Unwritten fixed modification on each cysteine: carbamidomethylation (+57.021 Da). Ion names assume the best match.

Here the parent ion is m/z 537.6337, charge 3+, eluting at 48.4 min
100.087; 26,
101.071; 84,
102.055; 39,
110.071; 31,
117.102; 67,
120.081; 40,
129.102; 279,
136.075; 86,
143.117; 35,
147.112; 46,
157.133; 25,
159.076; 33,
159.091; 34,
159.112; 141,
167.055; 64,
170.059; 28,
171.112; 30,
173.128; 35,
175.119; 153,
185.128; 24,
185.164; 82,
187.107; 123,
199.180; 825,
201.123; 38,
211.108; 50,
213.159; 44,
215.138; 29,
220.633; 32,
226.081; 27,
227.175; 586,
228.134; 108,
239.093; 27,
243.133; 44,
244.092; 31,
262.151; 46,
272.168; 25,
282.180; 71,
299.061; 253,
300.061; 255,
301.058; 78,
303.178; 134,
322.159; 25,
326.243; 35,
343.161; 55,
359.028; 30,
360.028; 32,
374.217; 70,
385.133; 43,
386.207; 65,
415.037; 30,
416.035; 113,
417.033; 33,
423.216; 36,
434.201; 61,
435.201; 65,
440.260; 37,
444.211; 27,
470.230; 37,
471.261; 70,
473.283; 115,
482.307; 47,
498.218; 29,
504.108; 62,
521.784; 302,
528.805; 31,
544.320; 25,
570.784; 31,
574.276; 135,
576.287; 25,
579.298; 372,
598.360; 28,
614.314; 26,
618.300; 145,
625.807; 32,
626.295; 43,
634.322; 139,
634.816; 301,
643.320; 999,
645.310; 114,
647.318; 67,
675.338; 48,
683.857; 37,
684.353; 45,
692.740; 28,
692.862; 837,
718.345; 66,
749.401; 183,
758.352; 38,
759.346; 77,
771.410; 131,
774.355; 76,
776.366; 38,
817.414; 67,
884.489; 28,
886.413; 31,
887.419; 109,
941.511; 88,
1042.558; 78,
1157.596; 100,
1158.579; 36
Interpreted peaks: [(175.119, "y1 +R"), (303.178, "y2 +Q"), (643.320, "y5 +PNE"), (322.159, "y5(2+)"), (771.410, "y6 +K"), (386.207, "y6(2+)"), (884.489, "y7 +L"), (941.511, "y8 +G"), (471.261, "y8(2+)"), (1042.558, "y9 +T"), (521.784, "y9(2+)"), (1157.596, "y10 +D"), (579.298, "y10(2+)"), (692.862, "y12(2+) +VQ"), (749.401, "y13(2+) +L"), (227.175, "b2 +LL"), (326.243, "b3 +V"), (626.295, "y5-NH3"), (570.784, "y10-NH3(2+)"), (634.322, "y11-H2O(2+)"), (634.816, "y11-NH3(2+)"), (683.857, "y12-H2O(2+)"), (684.353, "y12-NH3(2+)"), (199.180, "a2"), (143.117, "internal-GL-CO"), (159.076, "internal-TG"), (171.112, "internal-GL"), (185.164, "internal-LV-CO"), (213.159, "internal-LV"), (228.134, "internal-VQ"), (244.092, "internal-QD"), (343.161, "internal-VQD"), (444.211, "internal-VQDT"), (101.071, "Q immonium"), (102.055, "E immonium")]
ID: LLVQDTGLKPNEQR
Probability correct: 99%
Alternatives: none
Formula: C69H119N21O23; Monoisotopic mass: 1609.8788 Da; Matched intensity: 60%; Observed mass: 1609.879 Da; Residues the ladder does not order: P10-E12

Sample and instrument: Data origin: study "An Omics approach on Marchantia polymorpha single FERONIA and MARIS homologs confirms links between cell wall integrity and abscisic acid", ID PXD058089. Sampled organism(s): Marchantia polymorpha. Experimental condition: run type: fraction series; material: thallus with rhizoids; pooled conditions: Tak-1, Tak-2, Mpfer-1, Mpmri-1; extract: strong cation exchange fractionation; fraction: SCX fraction 7. Proteins were digested with trypsin. Recorded with HCD fragmentation (instrument: Q Exactive Plus).